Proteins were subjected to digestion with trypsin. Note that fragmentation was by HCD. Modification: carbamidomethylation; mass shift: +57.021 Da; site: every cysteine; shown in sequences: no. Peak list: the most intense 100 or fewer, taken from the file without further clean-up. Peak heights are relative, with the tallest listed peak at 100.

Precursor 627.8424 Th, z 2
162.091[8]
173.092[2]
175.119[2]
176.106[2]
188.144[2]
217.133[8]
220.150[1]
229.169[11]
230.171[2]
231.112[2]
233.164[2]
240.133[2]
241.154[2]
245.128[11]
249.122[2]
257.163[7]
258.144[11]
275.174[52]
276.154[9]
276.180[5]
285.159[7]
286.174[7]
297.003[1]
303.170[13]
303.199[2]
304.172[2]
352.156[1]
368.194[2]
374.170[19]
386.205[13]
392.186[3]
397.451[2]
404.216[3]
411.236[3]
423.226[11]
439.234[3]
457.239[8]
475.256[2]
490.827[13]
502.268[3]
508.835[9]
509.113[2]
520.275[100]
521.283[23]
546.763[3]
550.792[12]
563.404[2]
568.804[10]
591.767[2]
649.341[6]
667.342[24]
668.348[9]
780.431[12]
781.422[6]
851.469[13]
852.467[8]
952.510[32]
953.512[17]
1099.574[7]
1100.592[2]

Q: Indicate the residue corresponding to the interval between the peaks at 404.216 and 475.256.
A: Between the peaks lies a gap of 71.040, matching alanine (A), for which the residue mass is 71.037.

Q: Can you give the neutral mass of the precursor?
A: 1253.670 Da, where the mass equals 2 times (m/z − 1.00728).

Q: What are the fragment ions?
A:
276.15,y2
423.23,y3
520.28,y4
667.34,y5
780.43,y6
851.47,y7
952.51,y8
1099.57,y9
303.17,b2
404.22,b3
475.26,b4
258.14,y2-18
502.27,y4-18
649.34,y5-18
285.16,b2-18
386.21,b3-18
457.24,b4-18
275.17,a2
173.09,int(TA)
217.13,int(FP-28)
231.11,int(FT-18)
245.13,int(FP)
249.12,int(FT)
286.17,int(TAL)
374.17,int(PFE)
276.18,a2 M+1
304.17,b2 M+1
521.28,y4 M+1
668.35,y5 M+1
852.47,y7 M+1
953.51,y8 M+1

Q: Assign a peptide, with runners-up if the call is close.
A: (ac)-LFTALFPFEK
Match probability: 99%
Other possibilities: none in contention

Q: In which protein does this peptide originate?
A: Integrin alpha-M (ITGAM, P11215), residues 759 to 768.

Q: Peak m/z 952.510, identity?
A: The annotation at m/z 952.510 is y8, which stands for the last 8 residues (TALFPFEK), charge 1+.

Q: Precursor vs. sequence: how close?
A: Error in ppm: +0.5 (calculated m/z 627.8421).